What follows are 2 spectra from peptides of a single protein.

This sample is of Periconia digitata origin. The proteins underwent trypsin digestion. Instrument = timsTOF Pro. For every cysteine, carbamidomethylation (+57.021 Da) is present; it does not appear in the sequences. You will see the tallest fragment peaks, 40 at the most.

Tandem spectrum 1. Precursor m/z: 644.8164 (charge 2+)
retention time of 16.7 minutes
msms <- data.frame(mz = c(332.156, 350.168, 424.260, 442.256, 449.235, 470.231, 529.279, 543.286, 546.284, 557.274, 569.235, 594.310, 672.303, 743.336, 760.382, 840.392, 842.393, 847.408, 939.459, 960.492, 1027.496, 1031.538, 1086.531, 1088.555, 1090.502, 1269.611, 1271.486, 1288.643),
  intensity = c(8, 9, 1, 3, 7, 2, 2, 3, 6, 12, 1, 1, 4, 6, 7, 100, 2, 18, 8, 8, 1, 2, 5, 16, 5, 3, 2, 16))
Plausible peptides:
* TTFVPADPNNGR 99%
Interpreted peaks: 332.156 is b3-H2O+, 350.168 is b3+, 449.235 is b4+, 470.231 is y9++, 546.284 is b5+, 557.274 is y5+, 672.303 is y6+, 743.336 is y7+, 840.392 is y8+, 939.459 is y9+, 1086.531 is y10+

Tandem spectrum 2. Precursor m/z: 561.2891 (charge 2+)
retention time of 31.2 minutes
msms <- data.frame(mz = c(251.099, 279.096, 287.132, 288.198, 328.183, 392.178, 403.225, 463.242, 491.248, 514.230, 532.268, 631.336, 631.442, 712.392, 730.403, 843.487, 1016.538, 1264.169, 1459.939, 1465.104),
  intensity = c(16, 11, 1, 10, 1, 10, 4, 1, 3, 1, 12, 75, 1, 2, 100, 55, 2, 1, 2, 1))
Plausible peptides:
* DYLVVEDIR 99%
Interpreted peaks: 251.099 is a2+, 279.096 is b2+, 288.198 is y2+, 328.183 is VVE internal, 392.178 is b3+, 403.225 is y3+, 491.248 is b4+, 532.268 is y4+, 631.336 is y5+, 712.392 is y6-H2O+, 730.403 is y6+, 843.487 is y7+

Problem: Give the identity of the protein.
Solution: dipeptidyl-peptidase IV (PDIGIT_LOCUS2149, A0A9W4XEP5).

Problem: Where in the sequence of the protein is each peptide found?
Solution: DYLVVEDIR (185-193), TTFVPADPNNGR (482-493).

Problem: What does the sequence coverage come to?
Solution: Coverage: 21 of 912 residues, 2%.